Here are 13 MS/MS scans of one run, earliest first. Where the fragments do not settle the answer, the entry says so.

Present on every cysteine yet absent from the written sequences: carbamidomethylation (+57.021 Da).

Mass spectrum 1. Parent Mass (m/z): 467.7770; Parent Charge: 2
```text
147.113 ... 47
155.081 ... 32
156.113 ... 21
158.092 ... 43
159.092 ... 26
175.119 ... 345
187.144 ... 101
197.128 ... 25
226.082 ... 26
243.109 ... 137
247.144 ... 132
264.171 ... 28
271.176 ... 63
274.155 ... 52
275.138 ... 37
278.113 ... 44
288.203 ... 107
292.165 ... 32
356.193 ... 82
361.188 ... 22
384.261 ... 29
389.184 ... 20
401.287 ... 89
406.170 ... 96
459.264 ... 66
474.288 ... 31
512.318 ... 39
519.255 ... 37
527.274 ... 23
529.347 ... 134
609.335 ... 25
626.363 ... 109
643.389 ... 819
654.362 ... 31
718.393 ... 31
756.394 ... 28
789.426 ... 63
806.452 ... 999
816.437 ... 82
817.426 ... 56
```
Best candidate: KYNQILR (0.90); or KYNQLLR (0.05)
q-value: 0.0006 | Precursor neutral mass: 933.539 Da
What each peak is (top candidate):
- 158.09: y1-NH3+
- 175.12: y1+
- 243.11: int. NQ
- 264.17: a2+
- 271.18: y2-NH3+
- 274.16: b2-H2O+
- 275.14: b2-NH3+
- 278.11: int. YN
- 288.20: y2+
- 292.17: b2+
- 356.19: int. NQI
- 384.26: y3-NH3+
- 389.18: b3-NH3+
- 401.29: y3+
- 406.17: int. YNQ
- 459.26: precursor-NH3++
- 512.32: y4-NH3+
- 519.26: int. YNQI
- 529.35: y4+
- 626.36: y5-NH3+
- 643.39: y5+
- 789.43: y6-NH3+
- 806.45: y6+

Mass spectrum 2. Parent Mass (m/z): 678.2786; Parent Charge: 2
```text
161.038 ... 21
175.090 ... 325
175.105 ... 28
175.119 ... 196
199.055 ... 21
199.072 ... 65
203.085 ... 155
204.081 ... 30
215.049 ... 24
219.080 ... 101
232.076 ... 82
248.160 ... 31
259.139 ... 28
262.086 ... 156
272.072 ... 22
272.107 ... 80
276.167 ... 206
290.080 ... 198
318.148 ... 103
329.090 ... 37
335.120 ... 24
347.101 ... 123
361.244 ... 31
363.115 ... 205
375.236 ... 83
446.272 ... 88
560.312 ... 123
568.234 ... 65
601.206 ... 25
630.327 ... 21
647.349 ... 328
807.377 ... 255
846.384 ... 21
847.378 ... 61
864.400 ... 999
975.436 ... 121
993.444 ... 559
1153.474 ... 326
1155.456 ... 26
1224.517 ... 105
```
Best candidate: MACEGCSNAVTR (0.99)
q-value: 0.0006 | Species: Equus caballus | Precursor neutral mass: 1354.543 Da
What each peak is:
- 175.09: a2+
- 175.12: y1+
- 203.09: b2+
- 204.08: int. AC-CO
- 232.08: int. AC
- 259.14: y2-NH3+
- 262.09: int. CE-CO
- 272.07: int. CE-H2O
- 276.17: y2+
- 290.08: int. CE
- 329.09: int. CEG-H2O
- 335.12: a3+
- 347.10: int. CEG
- 363.12: b3+
- 375.24: y3+
- 446.27: y4+
- 560.31: y5+
- 568.23: y10-H2O++
- 630.33: y6-NH3+
- 647.35: y6+
- 807.38: y7+
- 846.38: y8-H2O+
- 847.38: y8-NH3+
- 864.40: y8+
- 975.44: y9-H2O+
- 993.44: y9+
- 1153.47: y10+
- 1224.52: y11+

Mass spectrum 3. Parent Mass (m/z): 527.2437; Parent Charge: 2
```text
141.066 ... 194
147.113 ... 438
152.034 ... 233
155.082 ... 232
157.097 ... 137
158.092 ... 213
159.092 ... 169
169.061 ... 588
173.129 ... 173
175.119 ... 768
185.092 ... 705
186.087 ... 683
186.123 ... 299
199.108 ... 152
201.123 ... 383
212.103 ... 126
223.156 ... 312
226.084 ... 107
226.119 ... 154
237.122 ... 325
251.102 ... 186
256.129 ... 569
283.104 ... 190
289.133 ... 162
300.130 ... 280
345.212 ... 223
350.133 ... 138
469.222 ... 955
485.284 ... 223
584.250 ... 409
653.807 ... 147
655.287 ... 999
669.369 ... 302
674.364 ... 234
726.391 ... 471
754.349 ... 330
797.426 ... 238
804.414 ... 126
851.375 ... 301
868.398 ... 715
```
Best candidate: GQNVADYMR (0.99)
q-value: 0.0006 | Precursor neutral mass: 1052.473 Da
What each peak is:
- 158.09: a2+
- 169.06: b2-NH3+
- 175.12: y1+
- 186.09: b2+
- 283.10: b3-NH3+
- 289.13: y2-NH3+
- 300.13: b3+
- 350.13: int. ADY
- 469.22: y3+
- 584.25: y4+
- 655.29: y5+
- 754.35: y6+
- 851.38: y7-NH3+
- 868.40: y7+

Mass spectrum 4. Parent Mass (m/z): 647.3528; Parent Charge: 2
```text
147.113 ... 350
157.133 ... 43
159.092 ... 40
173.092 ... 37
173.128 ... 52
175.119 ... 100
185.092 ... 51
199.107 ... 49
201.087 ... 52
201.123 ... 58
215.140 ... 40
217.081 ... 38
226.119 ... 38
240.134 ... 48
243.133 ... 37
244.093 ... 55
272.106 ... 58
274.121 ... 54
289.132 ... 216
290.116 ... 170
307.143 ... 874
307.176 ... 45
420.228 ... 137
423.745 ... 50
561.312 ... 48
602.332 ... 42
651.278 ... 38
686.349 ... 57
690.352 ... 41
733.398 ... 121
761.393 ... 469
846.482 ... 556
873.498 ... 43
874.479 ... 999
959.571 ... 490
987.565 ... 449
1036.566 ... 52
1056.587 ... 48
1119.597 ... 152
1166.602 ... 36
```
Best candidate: GTVFREAIICK (0.99)
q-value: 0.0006 | Species: Equus caballus | Precursor neutral mass: 1292.691 Da
What each peak is:
- 147.11: y1+
- 173.09: int. EA-CO
- 173.13: int. TV-CO
- 201.09: int. EA
- 201.12: int. TV
- 240.13: b3-H2O+
- 274.12: int. IC
- 289.13: y2-H2O+
- 290.12: y2-NH3+
- 307.14: y2+
- 420.23: y3+
- 561.31: b5+
- 690.35: b6+
- 733.40: y6+
- 761.39: b7+
- 846.48: a8+
- 874.48: b8+
- 959.57: a9+
- 987.57: b9+
- 1036.57: y8+

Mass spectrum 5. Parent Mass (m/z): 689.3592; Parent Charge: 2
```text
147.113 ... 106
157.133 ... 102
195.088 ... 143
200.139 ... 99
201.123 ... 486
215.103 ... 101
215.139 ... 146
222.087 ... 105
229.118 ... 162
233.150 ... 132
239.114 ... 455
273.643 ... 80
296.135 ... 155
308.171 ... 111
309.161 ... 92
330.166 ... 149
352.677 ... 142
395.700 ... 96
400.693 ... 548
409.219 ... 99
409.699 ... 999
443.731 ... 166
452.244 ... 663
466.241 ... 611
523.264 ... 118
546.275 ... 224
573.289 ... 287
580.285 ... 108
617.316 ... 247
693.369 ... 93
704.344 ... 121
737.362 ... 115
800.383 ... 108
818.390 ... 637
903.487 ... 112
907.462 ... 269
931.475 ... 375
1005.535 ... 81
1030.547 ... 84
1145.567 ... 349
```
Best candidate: THGIHASNIVDLT (0.99)
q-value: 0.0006 | Precursor neutral mass: 1376.704 Da
What each peak is:
- 195.09: int. HG
- 201.12: int. DL-CO
- 215.10: int. VD
- 215.14: y2-H2O+
- 229.12: int. DL
- 233.15: y2+
- 239.11: b2+
- 296.14: b3+
- 308.17: int. HGI
- 309.16: b6++
- 330.17: y3-H2O+
- 352.68: b7++
- 400.69: b8-H2O++
- 409.22: b4+
- 409.70: b8++
- 466.24: b9++
- 546.28: b5+
- 573.29: b11++
- 617.32: b6+
- 704.34: b7+
- 800.38: b8-H2O+
- 818.39: b8+
- 931.48: b9+
- 1030.55: b10+
- 1145.57: b11+

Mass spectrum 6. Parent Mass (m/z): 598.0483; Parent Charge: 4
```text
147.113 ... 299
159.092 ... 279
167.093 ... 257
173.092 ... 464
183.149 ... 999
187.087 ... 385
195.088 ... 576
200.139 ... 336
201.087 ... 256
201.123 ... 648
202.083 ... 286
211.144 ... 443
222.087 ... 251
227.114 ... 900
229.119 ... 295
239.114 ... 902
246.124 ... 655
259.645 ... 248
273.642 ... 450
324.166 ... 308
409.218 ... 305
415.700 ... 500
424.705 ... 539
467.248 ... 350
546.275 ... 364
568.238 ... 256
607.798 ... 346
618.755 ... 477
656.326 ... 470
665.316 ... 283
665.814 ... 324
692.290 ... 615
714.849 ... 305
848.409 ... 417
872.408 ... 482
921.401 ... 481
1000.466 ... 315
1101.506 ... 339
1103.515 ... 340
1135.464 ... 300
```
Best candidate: THGIHTSNIVDLTQTDRCLHA (0.99)
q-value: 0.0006 | Species: Equus caballus | Precursor neutral mass: 2388.164 Da
What each peak is:
- 167.09: int. HG-CO
- 195.09: int. HG
- 201.12: int. DL-CO
- 202.08: int. SN
- 227.11: y2+
- 229.12: int. DL
- 239.11: b2+
- 273.64: b5++
- 324.17: b6++
- 409.22: b4+
- 415.70: b8-H2O++
- 424.71: b8++
- 546.28: b5+
- 607.80: y10++
- 656.33: y5+
- 665.32: y11++
- 665.81: y11++ isotope
- 714.85: y12++
- 848.41: b8+
- 872.41: y7+
- 1000.47: y8+
- 1101.51: y9+

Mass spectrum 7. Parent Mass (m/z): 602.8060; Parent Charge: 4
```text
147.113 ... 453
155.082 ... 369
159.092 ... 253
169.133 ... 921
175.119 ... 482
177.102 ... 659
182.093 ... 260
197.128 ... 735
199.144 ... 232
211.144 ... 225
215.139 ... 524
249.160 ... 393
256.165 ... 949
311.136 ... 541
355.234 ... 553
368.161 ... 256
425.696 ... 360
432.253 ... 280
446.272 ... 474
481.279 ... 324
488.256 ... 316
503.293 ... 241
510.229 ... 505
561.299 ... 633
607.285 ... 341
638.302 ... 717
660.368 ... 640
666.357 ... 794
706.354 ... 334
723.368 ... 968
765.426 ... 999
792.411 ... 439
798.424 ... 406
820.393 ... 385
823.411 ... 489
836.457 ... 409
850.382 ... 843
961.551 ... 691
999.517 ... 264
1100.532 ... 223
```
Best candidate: QAQYLGVPRDGPFKPDHYRY as its M+1 isotope (0.60); or other (0.40)
Precursor neutral mass: 2407.195 Da (M+1 peak)
What each peak is:
- 182.09: b2-H2O+
- 311.14: b3-NH3+
- 368.16: y5-H2O++
- 425.70: y6++
- 638.30: y4+
- 706.35: b13-H2O++
- 850.38: y6+

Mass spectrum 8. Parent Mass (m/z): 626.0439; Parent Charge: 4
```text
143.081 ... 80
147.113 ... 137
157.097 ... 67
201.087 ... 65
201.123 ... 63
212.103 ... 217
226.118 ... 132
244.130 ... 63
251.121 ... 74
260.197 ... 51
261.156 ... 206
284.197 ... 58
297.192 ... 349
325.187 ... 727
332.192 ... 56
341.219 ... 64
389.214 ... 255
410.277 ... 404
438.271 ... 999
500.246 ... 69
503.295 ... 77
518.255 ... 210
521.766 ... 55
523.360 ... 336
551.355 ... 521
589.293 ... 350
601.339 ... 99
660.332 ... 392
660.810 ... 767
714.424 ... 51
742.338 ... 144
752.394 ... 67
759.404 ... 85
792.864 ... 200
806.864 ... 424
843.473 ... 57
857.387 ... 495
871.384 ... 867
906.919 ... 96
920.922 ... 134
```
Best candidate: YGRNFFTRYDYEEVAAEGANK as its M+1 isotope (0.99)
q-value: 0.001 | Species: Equus caballus | Precursor neutral mass: 2500.146 Da (M+1 peak)
What each peak is:
- 143.08: int. AA
- 147.11: y1+
- 201.09: int. AE
- 244.13: y2-NH3+
- 251.12: y5-NH3++
- 261.16: y2+
- 332.19: y3+
- 389.21: y4+
- 500.25: y5-H2O+
- 518.26: y5+
- 521.77: b8++
- 589.29: y6+
- 660.33: y7+
- 660.81: b10++
- 742.34: b11++
- 759.40: y8+
- 806.86: b12++
- 871.38: b13++
- 920.92: b14++

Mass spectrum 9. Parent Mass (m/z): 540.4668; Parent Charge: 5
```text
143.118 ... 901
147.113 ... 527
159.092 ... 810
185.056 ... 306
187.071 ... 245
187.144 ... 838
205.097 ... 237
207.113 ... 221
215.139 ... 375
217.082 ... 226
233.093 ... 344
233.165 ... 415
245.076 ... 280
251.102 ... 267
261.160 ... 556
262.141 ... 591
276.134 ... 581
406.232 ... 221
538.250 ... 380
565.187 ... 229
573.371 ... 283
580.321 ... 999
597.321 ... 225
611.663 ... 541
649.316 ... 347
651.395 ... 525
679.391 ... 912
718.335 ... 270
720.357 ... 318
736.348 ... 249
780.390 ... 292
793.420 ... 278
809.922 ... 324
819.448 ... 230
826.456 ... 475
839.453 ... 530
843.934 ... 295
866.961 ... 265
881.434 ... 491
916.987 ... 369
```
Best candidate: YDDNGEGITLFRPSHLTNKFEDK as its M+2 isotope (0.90)
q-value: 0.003 | Precursor neutral mass: 2697.298 Da (M+2 peak)
What each peak is:
- 147.11: y1+
- 251.10: a2+
- 262.14: y2+
- 538.25: y4+
- 565.19: b5+
- 611.66: y15+++
- 649.32: y5-NH3+
- 720.36: b19+++
- 780.39: y6+
- 809.92: y13++
- 881.43: y7+
- 916.99: y15++

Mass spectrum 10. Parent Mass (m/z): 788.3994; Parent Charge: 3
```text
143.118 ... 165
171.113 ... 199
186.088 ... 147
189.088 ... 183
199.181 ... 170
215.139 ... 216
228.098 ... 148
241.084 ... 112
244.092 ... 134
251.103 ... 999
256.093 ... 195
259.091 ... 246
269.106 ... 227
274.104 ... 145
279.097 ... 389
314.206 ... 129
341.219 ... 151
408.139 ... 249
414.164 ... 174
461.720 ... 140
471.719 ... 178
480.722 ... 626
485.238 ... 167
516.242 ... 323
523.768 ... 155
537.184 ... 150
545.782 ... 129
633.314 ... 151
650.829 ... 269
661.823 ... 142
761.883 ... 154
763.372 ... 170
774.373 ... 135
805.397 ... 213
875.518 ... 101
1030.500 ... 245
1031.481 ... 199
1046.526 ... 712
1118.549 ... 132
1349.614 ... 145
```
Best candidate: ENPEKRYNVLGAETVLN(+0.98)QMR as its M+1 isotope (0.30); or ENPEKRYNVLGAETVLNQMR as its M+2 isotope (0.10); or ENPEKRYNVLGAETVLNQ(+0.98)MR as its M+1 isotope (0.10); or other (0.50)
Precursor neutral mass: 2362.176 Da (M+1 peak)
What each peak is (top candidate):
- 244.09: b2+
- 516.24: b8++
- 650.83: b11++
- 1031.48: b8+

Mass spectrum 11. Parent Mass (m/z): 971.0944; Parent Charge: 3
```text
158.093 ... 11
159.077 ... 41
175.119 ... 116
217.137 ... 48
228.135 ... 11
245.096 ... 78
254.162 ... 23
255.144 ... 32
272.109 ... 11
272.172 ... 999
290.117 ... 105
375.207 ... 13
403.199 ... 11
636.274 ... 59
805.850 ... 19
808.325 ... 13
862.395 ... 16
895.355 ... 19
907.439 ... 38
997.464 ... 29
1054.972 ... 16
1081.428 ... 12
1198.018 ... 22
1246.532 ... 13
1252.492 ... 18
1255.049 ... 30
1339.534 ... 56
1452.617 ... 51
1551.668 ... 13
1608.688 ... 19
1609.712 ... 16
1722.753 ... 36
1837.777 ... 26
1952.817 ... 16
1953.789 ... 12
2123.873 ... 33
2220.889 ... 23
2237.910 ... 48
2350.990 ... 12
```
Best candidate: SAMINGNDDNGVISGNWSGDYSGGRDPR (0.90)
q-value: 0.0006 | Species: Equus caballus | Precursor neutral mass: 2910.261 Da
What each peak is:
- 158.09: y1-NH3+
- 159.08: b2+
- 175.12: y1+
- 228.14: int. IN
- 254.16: y2-H2O+
- 255.14: y2-NH3+
- 272.11: b3-H2O+
- 272.17: y2+
- 290.12: b3+
- 375.21: a4+
- 403.20: b4+
- 805.85: y15++
- 862.40: y16++
- 907.44: y8+
- 997.46: y19++
- 1054.97: y20++
- 1198.02: y23++
- 1246.53: y24-NH3++
- 1255.05: y24++
- 2237.91: b22-NH3+

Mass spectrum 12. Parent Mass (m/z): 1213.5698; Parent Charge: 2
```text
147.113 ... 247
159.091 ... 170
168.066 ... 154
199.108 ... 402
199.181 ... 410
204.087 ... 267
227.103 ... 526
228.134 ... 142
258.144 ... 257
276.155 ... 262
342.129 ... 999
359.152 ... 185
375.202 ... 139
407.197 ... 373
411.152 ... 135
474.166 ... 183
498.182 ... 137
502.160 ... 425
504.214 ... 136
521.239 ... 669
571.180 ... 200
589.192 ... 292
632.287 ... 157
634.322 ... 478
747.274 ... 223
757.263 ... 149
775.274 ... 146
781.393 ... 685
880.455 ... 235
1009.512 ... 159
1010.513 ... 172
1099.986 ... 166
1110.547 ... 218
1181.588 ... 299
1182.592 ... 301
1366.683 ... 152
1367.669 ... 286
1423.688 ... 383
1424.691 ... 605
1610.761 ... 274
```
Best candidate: IIPEDCSWGGQATEVFLNMEK as its M+2 isotope (0.98)
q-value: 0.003 | Species: Equus caballus | Precursor neutral mass: 2425.125 Da (M+2 peak)
What each peak is:
- 147.11: y1+
- 159.09: imm. W
- 199.11: int. PE-CO
- 199.18: a2+
- 227.10: int. PE
- 228.13: int. LN
- 258.14: y2-H2O+
- 276.16: y2+
- 342.13: int. PED
- 375.20: int. FLN
- 407.20: y3+
- 502.16: int. PEDC
- 504.21: y4-NH3+
- 521.24: y4+
- 589.19: int. PEDCS
- 634.32: y5+
- 775.27: int. PEDCSW
- 781.39: y6+
- 880.46: y7+
- 1009.51: y8+
- 1010.51: y8+ isotope
- 1110.55: y9+
- 1181.59: y10+
- 1182.59: y10+ isotope
- 1366.68: y12+
- 1423.69: y13+
- 1424.69: y13+ isotope

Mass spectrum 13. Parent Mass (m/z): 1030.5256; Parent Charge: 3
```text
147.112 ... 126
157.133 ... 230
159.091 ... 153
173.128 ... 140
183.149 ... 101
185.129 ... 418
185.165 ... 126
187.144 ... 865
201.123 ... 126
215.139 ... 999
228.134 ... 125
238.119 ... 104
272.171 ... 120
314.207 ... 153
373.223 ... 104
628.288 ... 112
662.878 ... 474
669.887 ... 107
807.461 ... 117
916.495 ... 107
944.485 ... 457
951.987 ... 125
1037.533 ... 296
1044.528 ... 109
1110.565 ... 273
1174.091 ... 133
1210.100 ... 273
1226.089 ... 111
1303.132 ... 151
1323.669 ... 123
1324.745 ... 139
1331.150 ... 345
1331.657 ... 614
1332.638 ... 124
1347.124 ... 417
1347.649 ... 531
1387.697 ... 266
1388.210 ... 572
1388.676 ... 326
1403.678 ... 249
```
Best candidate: TLVIGGEACLWGEYVDATNLTPRLWPR as its M+2 isotope (0.90)
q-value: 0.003 | Species: Equus caballus | Precursor neutral mass: 3088.555 Da (M+2 peak)
What each peak is:
- 159.09: imm. W
- 187.14: a2+
- 215.14: b2+
- 228.13: int. NL
- 272.17: y2+
- 314.21: b3+
- 662.88: y11++
- 807.46: y6-NH3+
- 944.49: y16++
- 1037.53: y17++
- 1174.09: y19++
- 1324.75: y11+
- 1331.15: y23++
- 1331.66: y23++ isotope
- 1387.70: y24++
- 1388.21: y24++ isotope

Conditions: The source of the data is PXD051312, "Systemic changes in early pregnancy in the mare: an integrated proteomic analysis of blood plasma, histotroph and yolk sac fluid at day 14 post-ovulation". The sample under study is from Equus caballus. Plasma lysed in Na2CO3 with inhibitors, sonicated, urea/thiourea denatured, reduced (DTT), alkylated (iodoacetamide), Lys-C/trypsin digested, lipids precipitated with formic acid, desalted; processed in batches of 12; LC-MS/MS on Orbitrap (Exactive Plus / Exploris 480). Digestion enzyme: trypsin. For these spectra the fragmentation method was HCD.